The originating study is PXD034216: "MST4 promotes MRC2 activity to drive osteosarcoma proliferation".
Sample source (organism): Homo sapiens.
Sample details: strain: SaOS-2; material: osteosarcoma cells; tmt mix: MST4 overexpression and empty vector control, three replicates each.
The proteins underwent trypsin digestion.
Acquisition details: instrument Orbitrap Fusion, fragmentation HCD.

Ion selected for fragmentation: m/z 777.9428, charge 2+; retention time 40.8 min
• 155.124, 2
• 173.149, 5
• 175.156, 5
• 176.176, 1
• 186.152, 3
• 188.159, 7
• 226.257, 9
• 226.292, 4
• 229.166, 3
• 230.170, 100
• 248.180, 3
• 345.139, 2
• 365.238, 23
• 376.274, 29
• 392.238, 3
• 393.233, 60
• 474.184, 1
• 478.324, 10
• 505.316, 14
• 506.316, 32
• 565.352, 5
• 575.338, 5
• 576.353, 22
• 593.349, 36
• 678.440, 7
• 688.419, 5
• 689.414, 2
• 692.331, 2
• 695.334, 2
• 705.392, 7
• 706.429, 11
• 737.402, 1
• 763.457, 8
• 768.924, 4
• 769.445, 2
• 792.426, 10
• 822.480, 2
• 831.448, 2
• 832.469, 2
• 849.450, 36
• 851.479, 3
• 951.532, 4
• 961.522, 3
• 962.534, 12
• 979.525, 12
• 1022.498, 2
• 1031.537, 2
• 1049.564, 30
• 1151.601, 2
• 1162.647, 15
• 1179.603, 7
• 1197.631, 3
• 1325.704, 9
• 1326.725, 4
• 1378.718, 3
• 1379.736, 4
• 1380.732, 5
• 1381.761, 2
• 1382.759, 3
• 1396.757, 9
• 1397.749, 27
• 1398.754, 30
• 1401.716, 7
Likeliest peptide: [+229.1629]-YISIGSEAEK[+229.1629]
ID confidence: very strong
Alternatives: none close
Mods: a TMT 6/10/11-plex tag on the N-terminus and a TMT 6/10/11-plex tag on K10; Theoretical neutral mass: 1553.8707 Da; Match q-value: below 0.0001; Protein match: Leucyl-cystinyl aminopeptidase (LNPEP, Q9UIQ6); Position in protein: 881-890; Taxon: Homo sapiens
Identified fragments:
tag ion 230.170
int. GSEA 345.139
a1+ 365.238
y1+ 376.274
b1+ 393.233
a2+ 478.324
y2+ 505.316
b2+ 506.316
a3+ 565.352
b3-H2O+ 575.338
y3+ 576.353
b3+ 593.349
a4+ 678.440
b4-H2O+ 688.419
y4+ 705.392
b4+ 706.429
b5+ 763.457
y5+ 792.426
b6-H2O+ 832.469
y6+ 849.450
a7+ 951.532
b7-H2O+ 961.522
y7+ 962.534
b7+ 979.525
y8+ 1049.564
y9+ 1162.647
b9+ 1179.603